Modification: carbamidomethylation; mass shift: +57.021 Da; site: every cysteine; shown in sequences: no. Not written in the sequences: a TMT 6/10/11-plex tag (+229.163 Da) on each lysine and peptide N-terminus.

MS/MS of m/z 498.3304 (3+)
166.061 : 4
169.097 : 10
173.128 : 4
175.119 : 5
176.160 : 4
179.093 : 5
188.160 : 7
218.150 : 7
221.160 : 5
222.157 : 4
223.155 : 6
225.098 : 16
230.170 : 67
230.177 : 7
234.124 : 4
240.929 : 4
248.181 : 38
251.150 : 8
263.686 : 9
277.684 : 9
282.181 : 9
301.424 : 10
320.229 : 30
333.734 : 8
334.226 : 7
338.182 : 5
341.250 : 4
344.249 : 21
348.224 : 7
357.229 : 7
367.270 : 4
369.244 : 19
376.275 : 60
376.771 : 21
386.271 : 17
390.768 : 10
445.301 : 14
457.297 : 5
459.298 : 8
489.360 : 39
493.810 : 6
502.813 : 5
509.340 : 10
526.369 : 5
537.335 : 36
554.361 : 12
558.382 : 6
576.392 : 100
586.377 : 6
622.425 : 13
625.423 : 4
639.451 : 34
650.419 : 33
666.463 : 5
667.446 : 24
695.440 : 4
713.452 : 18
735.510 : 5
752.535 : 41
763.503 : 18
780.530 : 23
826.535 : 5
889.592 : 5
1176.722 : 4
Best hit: RPAILHSLK
Chance of being right: 99%
Not ruled out: nothing close
Modifications: only the fixed ones
Elemental formula: C63[13C]8H123N17[15N]2O15
Calculated mass: 1491.9655 Da
Error: +2.6 ppm
Protein: Syntaxin-binding protein 5-like (Stxbp5l, Q5DQR4)
Protein positions: 143-151
Order not shown by the fragments: P2-A3
Peak identities: 376.275 y(1) | 489.360 y(2) | 576.392 y(3) | 713.452 y(4) | 357.229 y(4) 2+ | 826.535 y(5) | 386.271 b(1) | 554.361 b(3) | 277.684 b(3) 2+ | 667.446 b(4) | 334.226 b(4) 2+ | 780.530 b(5) | 390.768 b(5) 2+ | 459.298 b(6) 2+ | 502.813 b(7) 2+ | 558.382 y(3)-H2O | 695.440 y(4)-H2O | 348.224 y(4)-H2O 2+ | 537.335 b(3)-NH3 | 650.419 b(4)-NH3 | 763.503 b(5)-NH3 | 493.810 b(7)-H2O 2+ | 526.369 a(3) | 639.451 a(4) | 752.535 a(5) | 169.097 internal-PA | 223.155 internal-LH-CO | 225.098 internal-HS | 251.150 internal-LH | 282.181 internal-PAI | 338.182 internal-LHS | 230.170 intact tag

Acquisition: The biological material was derived from Mus musculus. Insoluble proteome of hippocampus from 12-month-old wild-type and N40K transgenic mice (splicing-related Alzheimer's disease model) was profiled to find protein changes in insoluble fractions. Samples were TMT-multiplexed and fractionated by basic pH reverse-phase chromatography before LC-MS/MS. Experimental condition: run type: fraction series; material: hippocampus; time: 12 months of age; extract: RIPA-insoluble fraction (8 M urea, 2% SDS); tmt mix: wild type and N40K transgenic; fraction: 30. The digest was prepared with trypsin. These are HCD spectra acquired on Q Exactive HF.